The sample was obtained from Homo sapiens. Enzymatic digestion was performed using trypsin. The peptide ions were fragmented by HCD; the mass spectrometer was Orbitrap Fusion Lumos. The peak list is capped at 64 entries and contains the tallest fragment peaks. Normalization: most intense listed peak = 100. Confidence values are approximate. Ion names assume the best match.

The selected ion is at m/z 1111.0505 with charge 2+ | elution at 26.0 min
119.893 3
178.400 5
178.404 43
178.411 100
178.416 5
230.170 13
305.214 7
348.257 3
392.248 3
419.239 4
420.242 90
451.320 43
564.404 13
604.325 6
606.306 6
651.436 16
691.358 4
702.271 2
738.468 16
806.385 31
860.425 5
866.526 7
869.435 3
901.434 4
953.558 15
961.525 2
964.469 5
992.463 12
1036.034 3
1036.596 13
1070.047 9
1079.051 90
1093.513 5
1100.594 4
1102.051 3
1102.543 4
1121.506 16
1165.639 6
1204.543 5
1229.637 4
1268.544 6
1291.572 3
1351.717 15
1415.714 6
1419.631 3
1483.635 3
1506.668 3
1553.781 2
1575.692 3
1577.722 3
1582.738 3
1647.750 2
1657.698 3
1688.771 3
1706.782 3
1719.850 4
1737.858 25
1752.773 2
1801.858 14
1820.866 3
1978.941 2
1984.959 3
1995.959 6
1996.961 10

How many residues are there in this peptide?
Residues: 14.

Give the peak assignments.
451.320 (y1); 564.404 (y2); 651.436 (y3); 738.468 (y4); 866.526 (y5); 953.558 (y6); 1100.594 (y7); 1229.637 (y8); 1415.714 (y9); 1801.858 (y13); 901.434 (y13 2+); 420.242 (b1); 604.325 (b3); 691.358 (b4); 806.385 (b5); 992.463 (b6); 1121.506 (b7); 1268.544 (b8); 1483.635 (b10); 1657.698 (b12); 1036.596 (y7-CH4SO); 1165.639 (y8-CH4SO); 1351.717 (y9-CH4SO); 1553.781 (y11-CH4SO); 1737.858 (y13-CH4SO); 869.435 (y13-CH4SO 2+); 1204.543 (b8-CH4SO); 1291.572 (b9-CH4SO); 1419.631 (b10-CH4SO); 1506.668 (b11-CH4SO); 1706.782 (b13-CH4SO); 1752.773 (b13-H2O); 392.248 (a1); 964.469 (a6); 1093.513 (a7); 1079.051 (precursor-CH4SO 2+); 1102.051 (precursor-H2O 2+); 1102.543 (precursor-NH3 2+); 702.271 (PSSDWE internal); 305.214 (whole tag)

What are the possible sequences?
* (+304.21)-DPSSDWEM(+15.99)SQSSIK(+304.21) (99%)

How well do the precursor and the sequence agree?
m/z (calc) = 1111.0506; error = -0.1 ppm.